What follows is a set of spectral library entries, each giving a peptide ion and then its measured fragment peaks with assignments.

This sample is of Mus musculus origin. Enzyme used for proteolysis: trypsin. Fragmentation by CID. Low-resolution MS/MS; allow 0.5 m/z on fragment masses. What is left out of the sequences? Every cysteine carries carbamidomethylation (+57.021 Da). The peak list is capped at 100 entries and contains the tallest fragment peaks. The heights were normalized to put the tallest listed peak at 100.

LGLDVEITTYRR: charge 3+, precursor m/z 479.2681
<pre>
<157.1, 1.6>
<171.1, 14.3> b2
<185.1, 2.3>
<199.2, 2.7>
<225.3, 2.7>
<226.9, 4.4>
<229.2, 2.6>
<232.1, 1.3>
<239.1, 4.9>
<249.1, 4.1>
<253.0, 1.2>
<261.1, 1.4>
<272.2, 1.4>
<277.2, 1.8>
<284.2, 7.6> b3
<286.0, 2.3>
<295.1, 6.4>
<298.3, 11.0> y4^2
<326.2, 1.5>
<338.2, 3.6>
<344.2, 1.4>
<347.1, 2.7>
<348.6, 2.2>
<351.2, 1.5>
<353.1, 3.4>
<356.2, 1.7>
<366.0, 1.4>
<369.2, 4.8>
<371.0, 1.7>
<381.1, 1.4>
<385.1, 2.9>
<387.0, 1.9>
<397.3, 10.2>
<399.2, 5.6> b4
<400.1, 1.3> b4+i
<401.1, 3.9>
<405.3, 8.3> y6^2
<416.3, 1.4>
<417.3, 1.9>
<422.7, 6.5>
<426.0, 1.5>
<427.4, 1.5>
<441.6, 5.7>
<443.5, 1.4>
<448.3, 7.5>
<449.1, 1.8>
<453.5, 2.2>
<459.3, 2.6>
<461.1, 5.5>
<462.1, 1.7>
<463.0, 1.5>
<464.8, 2.4>
<467.3, 2.3>
<469.9, 14.8> y7^2
<470.7, 3.8>
<471.5, 1.6>
<473.4, 6.3>
<498.3, 3.2> b5
<510.3, 3.1>
<519.4, 19.3> y8^2
<520.2, 5.0>
<533.0, 1.7>
<553.5, 1.8>
<561.2, 15.2>
<562.1, 4.2>
<568.2, 1.5>
<569.8, 1.3>
<573.1, 1.8>
<574.7, 1.3>
<576.7, 38.9> y9^2
<577.4, 30.5>
<578.2, 1.6>
<596.2, 1.2>
<599.2, 6.1>
<611.5, 2.7>
<612.6, 2.1>
<614.7, 1.6>
<618.2, 1.4>
<619.2, 6.2>
<620.4, 4.9>
<621.1, 1.8>
<624.9, 2.6>
<627.3, 1.3>
<628.5, 1.4>
<633.6, 100.0> y10^2
<634.7, 3.4>
<653.2, 2.7>
<660.4, 5.2>
<661.8, 66.3> y11^2
<662.4, 81.6>
<679.1, 30.1>
<680.3, 13.0>
<681.3, 3.8>
<719.2, 2.6>
<727.4, 1.2>
<731.4, 6.0>
<732.4, 5.2>
<733.4, 3.9>
<773.3, 5.1>
<864.8, 3.3>
</pre>
Confidence: 0.99

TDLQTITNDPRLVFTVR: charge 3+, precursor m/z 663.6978
<pre>
<217.1, 1.3>
<220.9, 1.2>
<229.2, 1.2>
<242.2, 2.5>
<277.2, 3.7>
<330.2, 4.8> b3
<338.1, 1.1>
<347.2, 2.6>
<353.2, 1.2>
<375.1, 1.5>
<387.4, 1.2>
<440.2, 4.4>
<458.1, 4.7>
<459.2, 1.7>
<481.3, 1.2>
<490.8, 1.1>
<494.5, 100.0> y8^2
<495.5, 7.6>
<497.2, 1.5>
<498.2, 2.3>
<499.4, 2.0>
<522.2, 2.9> y4
<524.1, 1.4>
<526.3, 1.6>
<535.2, 1.3>
<541.0, 3.1>
<542.0, 1.8>
<543.1, 5.4>
<551.3, 1.3>
<552.1, 3.7> y9^2
<553.3, 1.4>
<559.4, 7.3> b5
<560.7, 3.0>
<570.7, 1.6>
<580.2, 1.1>
<586.0, 3.5>
<592.2, 5.1>
<594.8, 1.2>
<607.9, 1.4>
<609.2, 8.6> y10^2
<610.3, 1.2>
<615.5, 1.7>
<621.9, 2.2>
<634.8, 1.1>
<637.1, 2.2>
<638.4, 3.1>
<643.1, 1.6>
<644.6, 1.8>
<645.3, 1.1>
<646.3, 3.6>
<647.4, 19.2>
<648.2, 2.0>
<651.6, 2.5>
<652.4, 3.4>
<654.3, 7.2> b6-H2O
<655.6, 2.9>
<672.4, 3.2> b6
<673.6, 2.5>
<687.3, 1.3>
<688.4, 2.4>
<691.3, 1.1>
<711.4, 1.0>
<716.1, 9.0> y12^2
<717.1, 2.3>
<734.4, 3.4>
<735.4, 1.7>
<751.1, 1.2>
<757.8, 1.1>
<758.5, 1.4>
<766.6, 23.0> y13^2
<767.5, 7.6>
<769.4, 1.3>
<773.4, 2.5> b7
<787.3, 3.0>
<808.4, 1.2>
<813.2, 1.3>
<821.9, 3.1>
<830.4, 9.2> y14^2
<831.2, 4.3>
<831.9, 2.8>
<866.9, 1.2>
<869.6, 3.0>
<876.0, 1.3>
<887.4, 5.7>
<888.4, 1.8>
<922.6, 1.3>
<940.3, 2.1>
<968.3, 3.2>
<984.4, 8.8> b9-H2O
<985.4, 8.1>
<986.5, 2.0>
<987.4, 1.5>
<988.4, 1.1>
<1002.5, 13.3> b9
<1003.4, 10.8> b9+i
<1004.5, 2.8>
<1025.2, 1.1>
<1084.6, 1.7>
<1085.6, 2.1>
<1113.8, 1.3>
</pre>
Confidence: 0.99